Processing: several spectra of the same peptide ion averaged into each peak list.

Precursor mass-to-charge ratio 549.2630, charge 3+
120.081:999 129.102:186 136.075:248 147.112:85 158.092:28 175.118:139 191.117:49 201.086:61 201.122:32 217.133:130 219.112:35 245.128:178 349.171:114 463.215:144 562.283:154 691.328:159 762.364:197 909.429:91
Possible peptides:
* YDTPFIFAEVNSDK 99%
Mods: none | Molecular formula: C76H108N16O25 | Calculated monoisotopic mass: 1644.7672 Da | Intensity explained: 93% | Species: Homo sapiens | Residues whose order the peaks leave open: Y1-I6, S12-D13
Marked peaks:
120.081 999 imm. F
129.102 186 y1-H2O
136.075 248 imm. Y
147.112 85 y1
158.092 28 ?
175.118 139 ?
191.117 49 int(FA-CO)
201.086 61 int(AE)
201.122 32 ?
217.133 130 int(PF-CO)
219.112 35 int(FA)
245.128 178 int(PF)
349.171 114 y3
463.215 144 y4
562.283 154 y5
691.328 159 y6
762.364 197 y7
909.429 91 y8

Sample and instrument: Source species: Homo sapiens. Fragmentation: HCD.